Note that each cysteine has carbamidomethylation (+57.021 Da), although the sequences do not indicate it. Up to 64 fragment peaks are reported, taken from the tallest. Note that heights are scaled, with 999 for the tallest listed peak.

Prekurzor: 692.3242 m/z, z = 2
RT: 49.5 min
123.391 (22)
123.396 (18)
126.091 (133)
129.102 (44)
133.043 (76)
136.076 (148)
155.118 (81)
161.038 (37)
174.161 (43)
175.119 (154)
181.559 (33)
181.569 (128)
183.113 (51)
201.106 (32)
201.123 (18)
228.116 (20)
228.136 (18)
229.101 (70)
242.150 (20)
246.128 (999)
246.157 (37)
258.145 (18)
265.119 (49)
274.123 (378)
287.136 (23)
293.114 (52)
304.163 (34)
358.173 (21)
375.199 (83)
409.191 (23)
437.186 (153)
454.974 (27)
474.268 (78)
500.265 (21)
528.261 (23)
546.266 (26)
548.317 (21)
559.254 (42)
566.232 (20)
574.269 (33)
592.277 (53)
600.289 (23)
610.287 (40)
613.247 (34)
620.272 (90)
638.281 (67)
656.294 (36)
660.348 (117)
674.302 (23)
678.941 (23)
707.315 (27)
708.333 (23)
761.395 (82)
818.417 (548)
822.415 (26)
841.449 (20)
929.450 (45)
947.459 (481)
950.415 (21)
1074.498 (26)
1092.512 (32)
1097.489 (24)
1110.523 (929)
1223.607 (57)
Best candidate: CLYEGTWVAER [0.99]
Molecular formula: C61H90N16O19S
Share of listed intensity explained: 74%
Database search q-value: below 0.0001
From protein: Urea amidolyase (DUR1,2, P32528)
Protein positions: 311-321
Taxon: Saccharomyces cerevisiae
Order taken from the database: none
Identified fragments: {"246.128": "a2", "1110.523": "y9", "818.417": "y7", "947.459": "y8", "274.123": "b2", "175.119": "y1", "437.186": "b3", "136.076": "Y immonium", "660.348": "y5", "375.199": "y3", "761.395": "y6", "474.268": "y4", "133.043": "a1", "1223.607": "y10", "293.114": "internal YE", "265.119": "internal YE-CO", "929.450": "y8-H2O", "304.163": "y2", "1092.512": "y9-H2O", "409.191": "a3", "287.136": "y2-NH3", "358.173": "y3-NH3", "566.232": "b4"}

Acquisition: Sample: Saccharomyces cerevisiae. Experimental condition: material: cells; medium: medium lacking leucine and uracil. Peptides were produced with trypsin as the protease. Acquisition: HCD on Orbitrap Eclipse.